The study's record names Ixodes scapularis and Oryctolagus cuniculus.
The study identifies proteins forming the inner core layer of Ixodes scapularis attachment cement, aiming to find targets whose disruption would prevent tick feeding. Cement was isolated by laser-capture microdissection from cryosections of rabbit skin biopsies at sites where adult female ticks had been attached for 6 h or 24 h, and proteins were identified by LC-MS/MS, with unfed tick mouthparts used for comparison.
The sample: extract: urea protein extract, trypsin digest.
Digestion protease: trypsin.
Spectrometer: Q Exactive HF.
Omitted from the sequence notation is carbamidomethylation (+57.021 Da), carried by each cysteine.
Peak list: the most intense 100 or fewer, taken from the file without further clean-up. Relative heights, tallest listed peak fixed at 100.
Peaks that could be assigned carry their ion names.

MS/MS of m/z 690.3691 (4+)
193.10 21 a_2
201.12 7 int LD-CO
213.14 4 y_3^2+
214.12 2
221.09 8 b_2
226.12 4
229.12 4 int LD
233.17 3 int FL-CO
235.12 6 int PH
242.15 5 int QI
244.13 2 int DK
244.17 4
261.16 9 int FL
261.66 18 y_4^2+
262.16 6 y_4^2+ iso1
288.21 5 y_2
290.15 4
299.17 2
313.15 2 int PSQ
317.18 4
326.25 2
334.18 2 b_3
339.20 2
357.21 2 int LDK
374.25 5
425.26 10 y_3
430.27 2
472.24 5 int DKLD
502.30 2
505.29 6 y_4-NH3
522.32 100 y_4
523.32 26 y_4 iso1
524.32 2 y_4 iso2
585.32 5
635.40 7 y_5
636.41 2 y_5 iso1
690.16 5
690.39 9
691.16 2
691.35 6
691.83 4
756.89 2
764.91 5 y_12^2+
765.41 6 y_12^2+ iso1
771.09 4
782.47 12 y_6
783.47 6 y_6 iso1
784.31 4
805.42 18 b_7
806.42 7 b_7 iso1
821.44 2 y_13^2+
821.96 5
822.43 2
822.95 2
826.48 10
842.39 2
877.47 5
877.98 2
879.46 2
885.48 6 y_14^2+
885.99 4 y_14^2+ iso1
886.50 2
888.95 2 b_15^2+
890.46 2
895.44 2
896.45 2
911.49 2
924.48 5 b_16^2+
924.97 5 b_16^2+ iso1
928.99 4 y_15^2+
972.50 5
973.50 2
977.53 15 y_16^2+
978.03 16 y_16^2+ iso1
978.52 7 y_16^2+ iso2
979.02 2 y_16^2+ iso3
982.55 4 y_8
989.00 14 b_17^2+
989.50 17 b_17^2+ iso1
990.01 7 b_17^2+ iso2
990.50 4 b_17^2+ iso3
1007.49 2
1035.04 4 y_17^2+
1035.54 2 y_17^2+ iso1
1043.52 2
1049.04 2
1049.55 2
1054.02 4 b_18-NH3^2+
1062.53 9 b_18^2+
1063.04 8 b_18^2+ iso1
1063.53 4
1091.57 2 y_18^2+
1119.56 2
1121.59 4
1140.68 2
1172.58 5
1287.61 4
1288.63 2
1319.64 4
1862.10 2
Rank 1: GYLDKLDPSQINRFEAEFLPHIR (confidence 0.99)
PTMs: none | Monoisotopic mass: 2757.4238 Da | Precursor mass error: +8.5 ppm | Bond coverage: 16 of 22 | Residues whose order the peaks leave open: G1-Y2, D4-K5, N12-E15, I22-R23